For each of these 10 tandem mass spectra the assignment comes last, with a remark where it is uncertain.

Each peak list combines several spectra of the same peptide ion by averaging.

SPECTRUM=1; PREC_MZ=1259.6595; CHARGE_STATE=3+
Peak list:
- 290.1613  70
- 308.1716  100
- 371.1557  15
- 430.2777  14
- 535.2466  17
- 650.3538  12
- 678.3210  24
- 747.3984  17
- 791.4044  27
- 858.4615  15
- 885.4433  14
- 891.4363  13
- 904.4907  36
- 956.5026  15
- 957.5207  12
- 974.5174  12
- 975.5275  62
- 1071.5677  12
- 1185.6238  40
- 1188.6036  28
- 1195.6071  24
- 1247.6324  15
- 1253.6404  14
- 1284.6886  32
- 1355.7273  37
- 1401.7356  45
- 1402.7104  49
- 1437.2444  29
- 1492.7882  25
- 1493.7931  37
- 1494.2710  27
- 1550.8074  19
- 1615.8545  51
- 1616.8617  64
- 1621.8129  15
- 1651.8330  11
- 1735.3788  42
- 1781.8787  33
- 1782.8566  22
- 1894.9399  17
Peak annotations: 430.2777 (y(4)); 858.4615 (y(8)); 957.5207 (y(9) +V); 1071.5677 (y(10) +N); 1185.6238 (y(11) +N); 1284.6886 (y(12) +V); 1355.7273 (y(13) +A); 1492.7882 (y(14) +H); 1621.8129 (y(15) +E); 1781.8787 (y(16) +C[+57.0215]); 891.4363 (y(16)^2); 1894.9399 (y(17) +L); 1401.7356 (y(25)^2); 1437.2444 (y(26)^2 +A); 1493.7931 (y(27)^2 +I); 1735.3788 (y(32)^2); 308.1716 (b(3) +HGL); 678.3210 (b(7)); 791.4044 (b(8) +I); 904.4907 (b(9) +I); 975.5275 (b(10) +A); 650.3538 (b(13)^2 +PNL); 290.1613 (b(3)-H2O); 1253.6404 (precursor-H2O^3); 371.1557 (internal PASD); 1494.2710 (y(27)^2 13C); 1782.8566 (y(16) 13C)
Hits:
- HGLPASDIIAPNLVELEILC[+57.0215]EHAVNNVEEAVLAAR (99%)

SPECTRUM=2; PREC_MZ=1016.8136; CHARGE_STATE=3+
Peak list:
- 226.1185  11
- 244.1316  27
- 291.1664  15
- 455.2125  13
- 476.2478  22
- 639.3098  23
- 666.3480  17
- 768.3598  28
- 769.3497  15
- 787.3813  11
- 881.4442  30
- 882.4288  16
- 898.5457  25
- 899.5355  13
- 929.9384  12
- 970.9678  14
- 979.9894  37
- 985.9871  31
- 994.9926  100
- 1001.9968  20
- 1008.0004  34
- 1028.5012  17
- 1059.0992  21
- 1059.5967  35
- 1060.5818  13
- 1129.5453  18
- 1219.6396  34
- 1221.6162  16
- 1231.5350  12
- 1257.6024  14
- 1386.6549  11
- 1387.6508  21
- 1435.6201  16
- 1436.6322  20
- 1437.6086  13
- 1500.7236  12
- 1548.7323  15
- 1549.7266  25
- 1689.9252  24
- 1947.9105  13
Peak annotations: 291.1664 (y(3) +SGK); 476.2478 (y(5) +GQ); 639.3098 (y(6) +Y); 768.3598 (y(7) +E); 881.4442 (y(8) +I); 1028.5012 (y(9) +F); 1129.5453 (y(10) +T); 1257.6024 (y(11) +Q); 1386.6549 (y(12) +E); 1436.6322 (b(13)); 1549.7266 (b(14) +L); 1001.9968 (b(18)-H2O^2)
Hits:
- HISYFGPEAN[+0.9840]DFGLLEQTFIEYGQSGK (90%)

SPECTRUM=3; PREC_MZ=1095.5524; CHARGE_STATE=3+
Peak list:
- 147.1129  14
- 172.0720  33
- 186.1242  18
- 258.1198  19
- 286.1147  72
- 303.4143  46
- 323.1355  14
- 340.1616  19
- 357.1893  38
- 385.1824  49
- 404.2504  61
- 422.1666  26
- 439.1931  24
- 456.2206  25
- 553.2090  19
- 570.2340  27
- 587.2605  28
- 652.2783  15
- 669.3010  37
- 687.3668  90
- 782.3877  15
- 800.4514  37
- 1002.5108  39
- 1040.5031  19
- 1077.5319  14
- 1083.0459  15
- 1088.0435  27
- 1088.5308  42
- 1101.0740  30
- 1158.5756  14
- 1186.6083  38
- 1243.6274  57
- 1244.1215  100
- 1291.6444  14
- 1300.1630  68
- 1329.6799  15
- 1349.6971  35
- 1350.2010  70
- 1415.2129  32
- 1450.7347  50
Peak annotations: 147.1129 (y(1) +K); 404.2504 (y(4) +TGV); 687.3668 (y(7) +PAD); 800.4514 (y(8) +I); 1002.5108 (y(10) +SD); 1329.6799 (y(13) +VLD); 1186.6083 (y(23)^2); 1243.6274 (y(24)^2 +N); 1300.1630 (y(25)^2 +I); 1349.6971 (y(26)^2 +V); 1415.2129 (y(27)^2 +M); 1450.7347 (y(28)^2 +A); 172.0720 (b(2) +GN); 286.1147 (b(3) +N); 385.1824 (b(4) +V); 456.2206 (b(5) +A); 587.2605 (b(6) +M); 1291.6444 (y(25)-NH3^2); 439.1931 (b(5)-NH3); 570.2340 (b(6)-NH3); 669.3010 (b(7)-NH3); 782.3877 (b(8)-NH3); 258.1198 (a(3)); 357.1893 (a(4)); 1244.1215 (y(24)^2 13C); 1350.2010 (y(26)^2 13C)
Hits:
- GNNVAMVINGDQGTISRIDVLDSDIPADTGVK (90%)

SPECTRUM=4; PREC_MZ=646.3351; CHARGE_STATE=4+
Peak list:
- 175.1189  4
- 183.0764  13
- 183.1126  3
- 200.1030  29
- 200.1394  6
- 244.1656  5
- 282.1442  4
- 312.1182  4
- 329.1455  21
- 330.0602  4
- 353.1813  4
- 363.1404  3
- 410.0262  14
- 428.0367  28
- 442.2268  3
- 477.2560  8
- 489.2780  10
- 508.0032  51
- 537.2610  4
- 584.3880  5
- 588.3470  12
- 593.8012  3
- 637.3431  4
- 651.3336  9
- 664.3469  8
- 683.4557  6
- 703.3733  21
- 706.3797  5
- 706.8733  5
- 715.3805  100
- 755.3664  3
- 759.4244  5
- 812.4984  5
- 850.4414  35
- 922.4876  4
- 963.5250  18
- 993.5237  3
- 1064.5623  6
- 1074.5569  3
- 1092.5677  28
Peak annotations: 175.1189 (y(1) +R); 489.2780 (y(4) +SQV); 588.3470 (y(5) +V); 703.3733 (y(6) +D); 850.4414 (y(7) +F); 963.5250 (y(8) +L); 1092.5677 (y(9) +E); 1074.5569 (y(9)-H2O); 329.1455 (internal AQE); 442.2268 (internal AQEL)
Hits:
- HHGM[+15.9949]VIVPIGYAAQELFDVSQVR (90%)

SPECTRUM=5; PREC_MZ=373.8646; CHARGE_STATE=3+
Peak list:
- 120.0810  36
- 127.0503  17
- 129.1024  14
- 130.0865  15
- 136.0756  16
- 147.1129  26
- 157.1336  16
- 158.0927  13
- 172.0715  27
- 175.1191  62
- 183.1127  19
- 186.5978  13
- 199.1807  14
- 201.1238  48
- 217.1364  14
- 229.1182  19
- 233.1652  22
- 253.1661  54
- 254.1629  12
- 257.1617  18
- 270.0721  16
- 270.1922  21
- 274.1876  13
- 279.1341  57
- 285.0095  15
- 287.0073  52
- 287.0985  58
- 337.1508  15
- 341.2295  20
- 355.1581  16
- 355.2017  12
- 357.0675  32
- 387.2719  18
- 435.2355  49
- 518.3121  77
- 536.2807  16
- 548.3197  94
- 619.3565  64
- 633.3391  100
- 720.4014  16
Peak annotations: 279.1341 (y(2) +PY); 435.2355 (y(3) +R); 548.3197 (y(4) +L); 619.3565 (y(5) +A); 720.4014 (y(6) +T); 172.0715 (b(2) +GN); 287.0985 (b(3) +D); 270.0721 (b(3)-NH3); 341.2295 (internal ALR); 136.0756 (immonium Y)
Hits:
- GNDITALRPY (99%)

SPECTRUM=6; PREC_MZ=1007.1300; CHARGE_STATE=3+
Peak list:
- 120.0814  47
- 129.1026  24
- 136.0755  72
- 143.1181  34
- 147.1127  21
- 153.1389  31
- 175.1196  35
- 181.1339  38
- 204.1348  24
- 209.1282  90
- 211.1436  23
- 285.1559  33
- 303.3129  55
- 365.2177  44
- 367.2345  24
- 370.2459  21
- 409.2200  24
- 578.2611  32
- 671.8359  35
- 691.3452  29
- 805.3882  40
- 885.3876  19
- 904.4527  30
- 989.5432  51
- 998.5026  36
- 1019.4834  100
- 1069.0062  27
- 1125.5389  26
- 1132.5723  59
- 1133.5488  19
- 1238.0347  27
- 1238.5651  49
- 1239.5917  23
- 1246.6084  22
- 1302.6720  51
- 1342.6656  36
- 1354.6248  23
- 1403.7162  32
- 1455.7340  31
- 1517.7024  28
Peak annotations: 147.1127 (y(1) +K); 204.1348 (y(2) +G); 998.5026 (y(9)); 885.3876 (y(15)^2); 1238.0347 (y(21)^2); 285.1559 (b(4)); 129.1026 (y(1)-H2O); 143.1181 (a(2)); 120.0814 (immonium F)
Hits:
- GIGGLFFDDLNTPDFDHC[+57.0215]FAFMQAVGK (60%)

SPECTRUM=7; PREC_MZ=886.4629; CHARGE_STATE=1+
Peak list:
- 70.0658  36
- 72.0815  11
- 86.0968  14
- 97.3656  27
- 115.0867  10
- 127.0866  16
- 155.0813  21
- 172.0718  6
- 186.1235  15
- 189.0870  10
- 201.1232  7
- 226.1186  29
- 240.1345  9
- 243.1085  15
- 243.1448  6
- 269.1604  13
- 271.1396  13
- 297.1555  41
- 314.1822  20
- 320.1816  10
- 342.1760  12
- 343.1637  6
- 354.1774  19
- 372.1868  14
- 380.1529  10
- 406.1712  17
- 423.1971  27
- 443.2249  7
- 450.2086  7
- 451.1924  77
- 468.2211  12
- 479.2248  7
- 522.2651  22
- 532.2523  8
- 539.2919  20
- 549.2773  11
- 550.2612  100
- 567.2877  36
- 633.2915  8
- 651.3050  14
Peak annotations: 320.1816 (y(3) +TSL); 155.0813 (b(2) +GP); 226.1186 (b(3) +A); 297.1555 (b(4) +A); 354.1774 (b(5) +G); 468.2211 (b(6) +N); 567.2877 (b(7) +V); 201.1232 (y(2)-H2O); 450.2086 (b(6)-H2O); 451.1924 (b(6)-NH3); 549.2773 (b(7)-H2O); 550.2612 (b(7)-NH3); 651.3050 (b(8)-NH3); 127.0866 (a(2)); 269.1604 (a(4)); 539.2919 (a(7)); 172.0718 (internal GN); 189.0870 (internal TS); 240.1345 (internal PAA); 243.1085 (internal AGN); 271.1396 (internal GNV); 342.1760 (internal AGNV); 372.1868 (internal GNVT); 70.0658 (immonium P); 72.0815 (immonium V); 86.0968 (immonium L/I)
Hits:
- GPAAGNVTSL (99%)

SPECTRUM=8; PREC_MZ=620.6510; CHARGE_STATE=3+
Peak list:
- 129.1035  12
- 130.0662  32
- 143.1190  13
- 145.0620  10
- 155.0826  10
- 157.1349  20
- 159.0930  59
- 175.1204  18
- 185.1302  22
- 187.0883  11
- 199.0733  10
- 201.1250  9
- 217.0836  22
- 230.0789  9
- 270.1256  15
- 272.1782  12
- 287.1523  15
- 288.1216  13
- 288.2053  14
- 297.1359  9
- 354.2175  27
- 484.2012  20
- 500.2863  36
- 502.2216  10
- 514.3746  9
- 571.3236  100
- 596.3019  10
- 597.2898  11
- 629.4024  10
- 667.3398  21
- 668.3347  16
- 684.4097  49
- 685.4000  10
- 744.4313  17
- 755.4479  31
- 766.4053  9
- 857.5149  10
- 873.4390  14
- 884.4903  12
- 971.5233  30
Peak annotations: 175.1204 (y(1) +R); 288.2053 (y(2) +I); 514.3746 (y(4) +LI); 629.4024 (y(5) +D); 744.4313 (y(6) +D); 857.5149 (y(7) +L); 155.0826 (b(2) +GP)
Hits:
- GPIEFSN[+0.9840]QELDDLIIR (90%)

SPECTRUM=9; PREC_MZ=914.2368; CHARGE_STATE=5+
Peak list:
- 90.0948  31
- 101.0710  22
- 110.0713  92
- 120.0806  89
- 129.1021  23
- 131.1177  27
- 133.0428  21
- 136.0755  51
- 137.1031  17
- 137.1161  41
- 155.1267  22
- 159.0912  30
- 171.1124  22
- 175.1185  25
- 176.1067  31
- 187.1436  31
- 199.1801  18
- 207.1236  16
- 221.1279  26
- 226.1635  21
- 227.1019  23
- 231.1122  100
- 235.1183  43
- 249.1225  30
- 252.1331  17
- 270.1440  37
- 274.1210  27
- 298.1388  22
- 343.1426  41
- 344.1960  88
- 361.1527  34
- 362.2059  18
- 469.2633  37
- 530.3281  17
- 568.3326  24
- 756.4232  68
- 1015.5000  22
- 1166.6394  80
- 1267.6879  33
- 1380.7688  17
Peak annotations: 175.1185 (y(1) +R); 530.3281 (y(4) +LLE); 756.4232 (y(6) +PE); 1166.6394 (y(10)); 1267.6879 (y(11) +T); 1380.7688 (y(12) +L); 274.1210 (internal CLG); 298.1388 (internal PEA); 343.1426 (internal PNM); 344.1960 (internal FTL-H2O); 362.2059 (internal FTL); 110.0713 (immonium H); 120.0806 (immonium F)
Hits:
- GRFTLLPTCCLGNCDKGPNMM[+15.9949]IDEDTHAHLTPEAIPELLER (30%)
- GRFTLLPTCCLGNCDKGPNM[+15.9949]MIDEDTHAHLTPEAIPELLER (30%)

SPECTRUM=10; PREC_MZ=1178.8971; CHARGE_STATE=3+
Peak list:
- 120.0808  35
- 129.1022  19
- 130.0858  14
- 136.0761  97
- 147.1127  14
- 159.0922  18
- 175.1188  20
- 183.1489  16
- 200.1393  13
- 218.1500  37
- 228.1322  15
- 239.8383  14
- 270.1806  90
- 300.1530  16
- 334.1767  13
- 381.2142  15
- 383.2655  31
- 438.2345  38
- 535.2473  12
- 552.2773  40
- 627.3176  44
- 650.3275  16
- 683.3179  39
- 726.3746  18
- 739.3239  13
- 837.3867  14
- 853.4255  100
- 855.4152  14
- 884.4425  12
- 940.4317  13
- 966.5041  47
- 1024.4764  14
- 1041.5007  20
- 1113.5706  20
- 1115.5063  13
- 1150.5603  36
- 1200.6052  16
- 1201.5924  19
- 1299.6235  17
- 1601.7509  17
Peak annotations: 147.1127 (y(1) +K); 218.1500 (y(2) +A); 381.2142 (y(3) +Y); 438.2345 (y(4) +G); 552.2773 (y(5) +N); 683.3179 (y(6) +M); 853.4255 (y(8) +GL); 966.5041 (y(9) +I); 1113.5706 (y(10) +F); 1200.6052 (y(11) +S); 1601.7509 (y(15)); 270.1806 (b(3) +GVI); 383.2655 (b(4) +I); 130.0858 (y(1)-NH3); 200.1393 (y(2)-H2O); 535.2473 (y(5)-NH3); 940.4317 (b(10)-NH3); 129.1022 (a(2)); 228.1322 (internal VAG); 300.1530 (internal LAD); 334.1767 (internal YVA); 120.0808 (immonium F); 136.0761 (immonium Y); 1201.5924 (y(11) 13C)
Hits:
- GVIIQ[+0.9840]SGN[+0.9840]DAC[+57.0215]IALADYVAGSQESFIGLMNGYAK (80%)
- GVIIQSGN[+0.9840]DAC[+57.0215]IALADYVAGSQ[+0.9840]ESFIGLMNGYAK (5%)

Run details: Derived from Escherichia coli. Method used for fragmentation: HCD.